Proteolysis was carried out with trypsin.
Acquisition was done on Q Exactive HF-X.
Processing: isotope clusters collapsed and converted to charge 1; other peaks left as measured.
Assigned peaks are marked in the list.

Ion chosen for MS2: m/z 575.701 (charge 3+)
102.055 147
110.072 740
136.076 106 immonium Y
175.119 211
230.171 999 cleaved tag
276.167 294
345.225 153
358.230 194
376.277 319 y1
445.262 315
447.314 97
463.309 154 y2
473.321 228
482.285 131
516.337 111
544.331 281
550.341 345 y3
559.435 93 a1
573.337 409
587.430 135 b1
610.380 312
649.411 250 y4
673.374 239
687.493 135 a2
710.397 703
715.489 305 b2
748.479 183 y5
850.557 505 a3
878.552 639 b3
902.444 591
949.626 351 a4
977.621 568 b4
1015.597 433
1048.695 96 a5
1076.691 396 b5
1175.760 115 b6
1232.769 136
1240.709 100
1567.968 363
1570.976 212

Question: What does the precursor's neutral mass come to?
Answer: (m/z − 1.00728) × 3 = 1724.081 Da.

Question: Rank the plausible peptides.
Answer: (tmt)-K(tmt)QYVVVSSK(tmt)
Estimated confidence: near certain
Not ruled out: none

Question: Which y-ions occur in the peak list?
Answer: y1, y2, y3, y4 and y5.

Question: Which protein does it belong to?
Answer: Rho-associated protein kinase 1 (ROCK1, Q13464), residues 1140 to 1148.